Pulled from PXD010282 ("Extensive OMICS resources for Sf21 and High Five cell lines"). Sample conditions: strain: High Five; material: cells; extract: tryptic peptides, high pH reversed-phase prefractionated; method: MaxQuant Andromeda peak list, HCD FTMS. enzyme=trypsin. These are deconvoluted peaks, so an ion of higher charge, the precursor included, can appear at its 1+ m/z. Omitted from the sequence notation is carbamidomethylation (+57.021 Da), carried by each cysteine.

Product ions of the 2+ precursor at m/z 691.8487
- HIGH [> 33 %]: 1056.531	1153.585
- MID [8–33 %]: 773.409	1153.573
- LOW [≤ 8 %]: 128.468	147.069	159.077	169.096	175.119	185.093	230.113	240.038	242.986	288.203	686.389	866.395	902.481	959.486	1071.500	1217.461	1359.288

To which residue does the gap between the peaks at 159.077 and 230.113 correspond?
Gap of 71.036 observed, consistent with residue mass 71.037 for alanine (A).

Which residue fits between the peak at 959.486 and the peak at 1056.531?
It works out to 97.045, which fits proline (P) (residue mass 97.053).

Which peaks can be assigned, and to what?
175.119 [y1 +R], 288.203 [y2 +I], 686.389 [y6], 773.409 [y7 +S], 959.486 [y9 +GE], 1056.531 [y10 +P], 1153.585 [y11 +P], 159.077 [b2 +SA], 230.113 [b3 +A], 169.096 [int. AP], 185.093 [int. SP]

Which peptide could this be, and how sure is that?
SAAPPGESPTAEIR - 99%

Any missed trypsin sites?
There are none.

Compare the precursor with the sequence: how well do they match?
The mass error is -0.7 ppm, as the calculated m/z is 691.8492.

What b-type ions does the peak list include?
b2 and b3.

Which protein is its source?
Spectrin beta chain, non-erythrocytic 1 isoform X1 (LOC113507246, A0A7E5WZP3, Trichoplusia ni), residues 3854 to 3867.